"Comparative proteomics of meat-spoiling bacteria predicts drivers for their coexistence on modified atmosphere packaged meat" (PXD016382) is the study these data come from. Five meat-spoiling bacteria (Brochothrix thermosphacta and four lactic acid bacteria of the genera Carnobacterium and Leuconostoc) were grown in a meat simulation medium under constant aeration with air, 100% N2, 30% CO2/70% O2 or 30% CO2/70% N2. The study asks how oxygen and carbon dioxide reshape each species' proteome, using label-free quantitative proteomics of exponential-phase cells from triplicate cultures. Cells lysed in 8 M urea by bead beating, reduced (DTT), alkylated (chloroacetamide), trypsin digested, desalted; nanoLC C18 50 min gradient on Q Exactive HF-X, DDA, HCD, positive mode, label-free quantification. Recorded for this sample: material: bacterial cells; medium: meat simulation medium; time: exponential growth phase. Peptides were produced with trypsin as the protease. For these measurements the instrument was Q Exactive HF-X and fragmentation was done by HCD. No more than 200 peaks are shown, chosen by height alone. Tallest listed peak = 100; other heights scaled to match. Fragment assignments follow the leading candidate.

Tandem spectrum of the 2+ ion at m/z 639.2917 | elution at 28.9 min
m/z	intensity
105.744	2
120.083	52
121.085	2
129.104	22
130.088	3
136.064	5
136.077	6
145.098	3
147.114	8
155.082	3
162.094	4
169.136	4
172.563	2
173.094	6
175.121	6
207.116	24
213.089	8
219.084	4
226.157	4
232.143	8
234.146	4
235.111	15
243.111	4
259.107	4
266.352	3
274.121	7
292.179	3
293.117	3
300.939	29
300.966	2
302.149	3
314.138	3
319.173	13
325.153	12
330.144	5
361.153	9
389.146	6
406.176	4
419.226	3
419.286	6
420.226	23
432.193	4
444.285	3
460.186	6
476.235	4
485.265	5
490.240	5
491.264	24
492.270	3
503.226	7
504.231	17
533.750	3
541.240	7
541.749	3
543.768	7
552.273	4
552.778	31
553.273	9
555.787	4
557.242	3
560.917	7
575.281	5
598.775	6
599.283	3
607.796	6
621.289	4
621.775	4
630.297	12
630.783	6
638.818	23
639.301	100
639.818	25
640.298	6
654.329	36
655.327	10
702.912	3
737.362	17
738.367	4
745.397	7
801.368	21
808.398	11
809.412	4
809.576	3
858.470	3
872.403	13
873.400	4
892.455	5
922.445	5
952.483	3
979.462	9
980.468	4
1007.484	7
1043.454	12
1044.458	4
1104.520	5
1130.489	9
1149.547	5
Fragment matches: y(1) (175.121), y(2) (232.143), y(3) (319.173), y(4) (420.226), y(5) (491.264), y(6) (654.329), y(7) (801.368), y(8) (872.403), y(11) (1130.489), b(2) (235.111), b(4) (406.176), y(3)-NH3 (302.149), y(7)-CH4SO (737.362), y(9)-CH4SO (922.445), y(11)-NH3^2+ (557.242), b(3)-H2O (274.121), b(4)-NH3 (389.146), b(5)-NH3 (460.186), a(2) (207.116), precursor-NH3^2+ (630.783), int AT-CO (145.098), int AT-H2O (155.082), int AT (173.094), int AM(ox) (219.084), int GNA (243.111), int SGN (259.107), int SGNA (330.144), F immonium (120.083), Y immonium (136.077), F immonium isotope (121.085), y(5) isotope (492.270), y(6) isotope (655.327), y(7)-CH4SO isotope (738.367), y(8) isotope (873.400)
What it could be:
1. FSGNAM(ox)YATSGR	high
Calculated monoisotopic mass: 1276.5506 Da; Precursor mass error: +14.2 ppm; Bond coverage: 10 of 11